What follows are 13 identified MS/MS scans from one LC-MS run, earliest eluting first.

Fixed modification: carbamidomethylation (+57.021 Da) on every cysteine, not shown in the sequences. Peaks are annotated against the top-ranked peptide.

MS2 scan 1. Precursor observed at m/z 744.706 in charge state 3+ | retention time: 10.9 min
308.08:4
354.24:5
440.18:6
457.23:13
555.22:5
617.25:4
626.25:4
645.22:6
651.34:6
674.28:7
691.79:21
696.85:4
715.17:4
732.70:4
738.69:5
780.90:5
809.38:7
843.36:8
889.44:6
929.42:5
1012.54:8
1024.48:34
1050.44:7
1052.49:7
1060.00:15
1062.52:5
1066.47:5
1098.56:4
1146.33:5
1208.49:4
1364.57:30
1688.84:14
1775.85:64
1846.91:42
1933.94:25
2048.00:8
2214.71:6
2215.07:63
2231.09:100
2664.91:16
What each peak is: 1098.56 = y10; 1688.84 = y16; 1775.85 = y17; 1846.91 = y18; 1933.94 = y19; 2048.00 = y20; 1024.48 = y20²⁺; 1060.00 = y21²⁺; 738.69 = parent-H2O³⁺
Likeliest peptide: LANSASETSATTSEGEQPVKPK
Match confidence: 0.90
Modified residues: none | Observed mass: 2231.096 Da

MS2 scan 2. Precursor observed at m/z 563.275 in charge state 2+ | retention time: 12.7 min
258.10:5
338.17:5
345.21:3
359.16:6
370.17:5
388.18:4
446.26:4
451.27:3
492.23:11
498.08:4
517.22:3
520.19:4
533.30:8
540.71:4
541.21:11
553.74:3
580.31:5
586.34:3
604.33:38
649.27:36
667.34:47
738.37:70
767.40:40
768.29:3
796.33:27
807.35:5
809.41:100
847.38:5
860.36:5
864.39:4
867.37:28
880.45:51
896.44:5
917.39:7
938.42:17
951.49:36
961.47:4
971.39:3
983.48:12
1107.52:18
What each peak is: 451.27 = y3; 580.31 = y4; 667.34 = y5; 738.37 = y6; 809.41 = y7; 880.45 = y8; 951.49 = y9; 388.18 = b5; 370.17 = b5-H2O
Likeliest peptide: SSAAAASEIYR
Match confidence: 0.99
Modified residues: none | Observed mass: 1124.535 Da
Looks chimeric with: GEAAFNNMDR, 2+, precursor 562.74. Ions: 649.27 = y5; 796.33 = y6; 867.37 = y7; 938.42 = y8

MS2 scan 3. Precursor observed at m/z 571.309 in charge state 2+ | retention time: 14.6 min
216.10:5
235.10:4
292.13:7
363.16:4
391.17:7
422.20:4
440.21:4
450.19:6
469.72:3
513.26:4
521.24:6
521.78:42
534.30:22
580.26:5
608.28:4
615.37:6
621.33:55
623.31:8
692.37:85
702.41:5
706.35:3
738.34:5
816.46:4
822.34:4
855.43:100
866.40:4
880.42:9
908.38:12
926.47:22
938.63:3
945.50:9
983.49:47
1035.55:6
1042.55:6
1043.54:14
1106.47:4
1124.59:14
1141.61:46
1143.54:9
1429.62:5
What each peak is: 615.37 = y6; 702.41 = y7; 816.46 = y8; 945.50 = y9; 1042.55 = y10; 521.78 = y10²⁺; 440.21 = b4; 513.26 = y10-NH3²⁺; 422.20 = b4-H2O
Likeliest peptide: VPENSVVNVGK
Match confidence: 0.90
Modified residues: none | Observed mass: 1140.603 Da

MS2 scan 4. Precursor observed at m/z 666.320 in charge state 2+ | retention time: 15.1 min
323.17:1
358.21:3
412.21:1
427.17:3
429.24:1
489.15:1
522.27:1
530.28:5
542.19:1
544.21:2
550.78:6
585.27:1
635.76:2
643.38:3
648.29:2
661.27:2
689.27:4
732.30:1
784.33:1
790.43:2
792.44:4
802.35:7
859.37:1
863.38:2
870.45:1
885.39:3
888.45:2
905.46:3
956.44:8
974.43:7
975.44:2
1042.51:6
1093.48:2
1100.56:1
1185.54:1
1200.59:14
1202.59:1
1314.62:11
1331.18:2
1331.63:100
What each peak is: 358.21 = y3; 429.24 = y4; 530.28 = y5; 643.38 = y6; 790.43 = y7; 905.46 = y8; 1042.51 = y9; 1200.59 = y11; 427.17 = b4; 542.19 = b5; 689.27 = b6; 802.35 = b7; 974.43 = b9; 1185.54 = b11; 412.21 = y4-NH3; 888.45 = y8-NH3; 784.33 = b7-H2O; 885.39 = b8-H2O; 956.44 = b9-H2O; 1331.63 = parent
Likeliest peptide: MTGHDFITAPNK
Match confidence: 0.99
Modified residues: none | Observed mass: 1330.625 Da

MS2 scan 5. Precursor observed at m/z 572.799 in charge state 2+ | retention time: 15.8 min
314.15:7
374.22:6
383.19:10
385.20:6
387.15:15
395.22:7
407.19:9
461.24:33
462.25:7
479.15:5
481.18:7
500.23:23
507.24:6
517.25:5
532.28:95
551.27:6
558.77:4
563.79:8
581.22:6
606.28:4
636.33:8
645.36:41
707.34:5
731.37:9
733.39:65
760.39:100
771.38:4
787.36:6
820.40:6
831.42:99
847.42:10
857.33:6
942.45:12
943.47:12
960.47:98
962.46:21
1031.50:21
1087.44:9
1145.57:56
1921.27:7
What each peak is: 461.24 = y4; 532.28 = y5; 645.36 = y6; 760.39 = y7; 831.42 = y8; 960.47 = y9; 1031.50 = y10; 385.20 = b4; 500.23 = b5; 771.38 = b8; 942.45 = y9-H2O; 507.24 = y10-H2O²⁺; 563.79 = parent-H2O²⁺; 387.15 = int(AEAD)
Likeliest peptide: LAEADIASQAR
Match confidence: 0.99
Modified residues: none | Observed mass: 1143.583 Da

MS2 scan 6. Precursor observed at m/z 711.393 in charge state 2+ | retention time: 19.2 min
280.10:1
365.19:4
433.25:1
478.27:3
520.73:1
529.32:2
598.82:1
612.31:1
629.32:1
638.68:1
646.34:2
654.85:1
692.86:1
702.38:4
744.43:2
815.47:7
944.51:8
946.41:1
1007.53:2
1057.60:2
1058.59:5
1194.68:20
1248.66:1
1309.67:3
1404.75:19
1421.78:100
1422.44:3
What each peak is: 744.43 = y6; 815.47 = y7; 944.51 = y8; 654.85 = y11²⁺; 365.19 = b3; 478.27 = b4; 702.38 = parent-H2O²⁺; 1421.78 = parent
Likeliest peptide: INHLEATNIQLR
Match confidence: 0.90
Modified residues: none | Observed mass: 1420.771 Da

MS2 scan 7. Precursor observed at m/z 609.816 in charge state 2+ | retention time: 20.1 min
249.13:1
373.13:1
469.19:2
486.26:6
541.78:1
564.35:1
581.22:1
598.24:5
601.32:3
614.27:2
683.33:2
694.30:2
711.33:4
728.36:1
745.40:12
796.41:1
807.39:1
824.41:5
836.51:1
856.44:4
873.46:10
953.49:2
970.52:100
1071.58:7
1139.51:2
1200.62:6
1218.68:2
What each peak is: 745.40 = y6; 873.46 = y7; 970.52 = y8; 856.44 = y7-NH3; 953.49 = y8-NH3; 373.13 = int(NEE); 598.24 = int(PQNEE); 711.33 = int(PQNEEL)
Likeliest peptide: FTPQNEELIK
Match confidence: 0.90
Modified residues: none | Observed mass: 1217.617 Da

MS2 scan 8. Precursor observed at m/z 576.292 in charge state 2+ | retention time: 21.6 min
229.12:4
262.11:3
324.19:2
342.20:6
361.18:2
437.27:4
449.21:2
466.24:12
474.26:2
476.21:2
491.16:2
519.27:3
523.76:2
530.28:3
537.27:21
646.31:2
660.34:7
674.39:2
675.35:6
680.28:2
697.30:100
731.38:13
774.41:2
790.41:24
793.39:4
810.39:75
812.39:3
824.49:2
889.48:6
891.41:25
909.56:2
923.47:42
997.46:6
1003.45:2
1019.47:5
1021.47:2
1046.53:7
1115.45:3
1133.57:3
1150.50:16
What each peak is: 466.24 = y4; 537.27 = y5; 697.30 = y6; 810.39 = y7; 923.47 = y8; 229.12 = b2; 342.20 = b3; 449.21 = y4-NH3; 680.28 = y6-NH3; 324.19 = b3-H2O; 437.27 = b4-H2O
Likeliest peptide: EVIICAGAYR
Match confidence: 0.99
Modified residues: only the fixed ones | Observed mass: 1150.569 Da

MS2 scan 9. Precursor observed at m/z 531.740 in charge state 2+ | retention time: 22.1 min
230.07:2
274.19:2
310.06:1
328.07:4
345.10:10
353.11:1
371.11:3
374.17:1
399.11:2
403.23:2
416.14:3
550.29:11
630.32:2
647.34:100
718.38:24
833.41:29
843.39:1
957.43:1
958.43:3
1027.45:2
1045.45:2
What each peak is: 274.19 = y2; 403.23 = y3; 550.29 = y4; 647.34 = y5; 718.38 = y6; 833.41 = y7; 230.07 = b2; 345.10 = b3; 416.14 = b4; 630.32 = y5-NH3; 328.07 = b3-NH3; 399.11 = b4-NH3; 374.17 = int(PFE)
Likeliest peptide: DNDAPFEVR
Match confidence: 0.99
Modified residues: none | Observed mass: 1061.465 Da

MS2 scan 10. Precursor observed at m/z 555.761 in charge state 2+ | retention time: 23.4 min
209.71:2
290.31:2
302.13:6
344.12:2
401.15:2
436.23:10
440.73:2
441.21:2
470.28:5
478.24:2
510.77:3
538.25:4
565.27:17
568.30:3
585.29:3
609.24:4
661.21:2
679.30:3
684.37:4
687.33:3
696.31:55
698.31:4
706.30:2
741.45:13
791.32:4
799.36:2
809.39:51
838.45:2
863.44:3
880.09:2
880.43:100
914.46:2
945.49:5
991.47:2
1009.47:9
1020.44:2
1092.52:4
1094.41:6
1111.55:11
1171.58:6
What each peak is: 436.23 = y3; 565.27 = y4; 696.31 = y5; 809.39 = y6; 880.43 = y7; 440.73 = y7²⁺; 1009.47 = y8; 302.13 = b3; 991.47 = y8-H2O
Likeliest peptide: TEALMENFR
Match confidence: 0.99
Modified residues: none | Observed mass: 1109.507 Da

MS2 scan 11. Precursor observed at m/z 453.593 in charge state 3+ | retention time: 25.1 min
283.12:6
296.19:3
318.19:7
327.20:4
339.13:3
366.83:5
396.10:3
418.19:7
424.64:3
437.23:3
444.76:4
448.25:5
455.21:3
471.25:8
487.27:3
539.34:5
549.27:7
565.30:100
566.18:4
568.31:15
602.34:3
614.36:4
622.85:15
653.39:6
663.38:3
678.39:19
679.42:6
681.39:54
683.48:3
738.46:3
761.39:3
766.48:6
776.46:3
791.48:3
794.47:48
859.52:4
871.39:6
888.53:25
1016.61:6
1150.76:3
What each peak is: 565.30 = y4; 678.39 = y5; 791.48 = y6; 888.53 = y7; 444.76 = y7²⁺; 1016.61 = y8; 471.25 = b5; 568.31 = b6; 681.39 = b7; 794.47 = b8; 614.36 = y10-NH3²⁺; 663.38 = b7-H2O; 776.46 = b8-H2O; 766.48 = a8
Likeliest peptide: GGLDKPLILYNR
Match confidence: 0.90
Modified residues: none | Observed mass: 1357.757 Da

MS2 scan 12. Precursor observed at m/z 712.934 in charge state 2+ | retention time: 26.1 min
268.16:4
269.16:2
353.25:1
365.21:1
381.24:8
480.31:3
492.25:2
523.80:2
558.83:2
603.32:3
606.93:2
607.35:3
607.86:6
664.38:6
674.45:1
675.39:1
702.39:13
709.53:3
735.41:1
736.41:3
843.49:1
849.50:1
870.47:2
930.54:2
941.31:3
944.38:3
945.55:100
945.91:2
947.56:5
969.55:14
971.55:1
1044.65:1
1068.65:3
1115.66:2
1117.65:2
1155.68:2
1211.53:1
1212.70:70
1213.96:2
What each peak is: 664.38 = y6; 735.41 = y7; 945.55 = y9; 1115.66 = y11; 1212.70 = y12; 381.24 = b4; 480.31 = b5; 353.25 = a4; 268.16 = int(VPA); 365.21 = int(PAVP); 603.32 = int(PLASPH)
Likeliest peptide: IVPAVPLASPHVPK
Match confidence: 0.90
Modified residues: none | Observed mass: 1423.853 Da

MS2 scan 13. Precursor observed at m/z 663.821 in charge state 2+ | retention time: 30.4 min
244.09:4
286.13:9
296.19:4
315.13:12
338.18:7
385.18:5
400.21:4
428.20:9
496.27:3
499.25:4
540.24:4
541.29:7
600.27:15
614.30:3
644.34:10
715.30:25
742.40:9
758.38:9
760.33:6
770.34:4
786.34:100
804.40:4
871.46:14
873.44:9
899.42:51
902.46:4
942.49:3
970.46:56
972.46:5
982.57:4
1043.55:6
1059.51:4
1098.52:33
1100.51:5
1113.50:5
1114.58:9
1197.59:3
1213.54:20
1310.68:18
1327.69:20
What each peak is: 338.18 = y2; 600.27 = y4; 715.30 = y5; 786.34 = y6; 899.42 = y7; 970.46 = y8; 1098.52 = y10; 1213.54 = y11; 428.20 = b5; 541.29 = b6; 315.13 = int(DGAA)
Likeliest peptide: IDGAAIADFDYR
Match confidence: 0.99
Modified residues: none | Observed mass: 1325.627 Da

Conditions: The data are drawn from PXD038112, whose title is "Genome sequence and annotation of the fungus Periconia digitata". The sample was sourced from Periconia digitata. Experimental condition: strain: Y3 (CNCM I-4278); material: mycelium. Digestion: trypsin. Which instrument? timsTOF Pro.